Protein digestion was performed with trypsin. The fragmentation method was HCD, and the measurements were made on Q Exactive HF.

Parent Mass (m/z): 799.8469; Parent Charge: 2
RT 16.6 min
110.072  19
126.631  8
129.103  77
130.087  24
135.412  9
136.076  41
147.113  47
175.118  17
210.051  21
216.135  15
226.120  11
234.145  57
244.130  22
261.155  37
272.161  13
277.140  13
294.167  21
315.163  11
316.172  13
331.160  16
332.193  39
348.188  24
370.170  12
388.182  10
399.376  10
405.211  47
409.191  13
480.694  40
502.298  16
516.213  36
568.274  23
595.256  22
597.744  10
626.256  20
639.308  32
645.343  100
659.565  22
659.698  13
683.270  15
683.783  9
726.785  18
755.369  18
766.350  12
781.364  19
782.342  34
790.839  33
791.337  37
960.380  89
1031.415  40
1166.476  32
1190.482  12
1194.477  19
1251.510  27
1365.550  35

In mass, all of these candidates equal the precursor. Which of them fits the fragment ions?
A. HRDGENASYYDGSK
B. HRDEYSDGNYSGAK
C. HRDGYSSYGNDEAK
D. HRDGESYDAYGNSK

D fits best.

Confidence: near certain, 99%
Peak annotations:
mz,ion
110.072,imm. H
129.103,y1-H2O
130.087,y1-NH3
136.076,imm. Y
147.113,y1
216.135,y2-H2O
234.145,y2
277.140,b2-NH3
294.167,b2
331.160,y3-NH3
348.188,y3
388.182,y4-NH3
405.211,y4
409.191,b3
480.694,b8++
516.213,b9++
568.274,y5
595.256,b5
597.744,b10++
626.256,b11++
639.308,y6
683.270,b12++
726.785,b13++
790.839,precursor-H2O++
791.337,precursor-NH3++
960.380,b8
1031.415,b9
1190.482,y11
1194.477,b10
1251.510,b11
1365.550,b12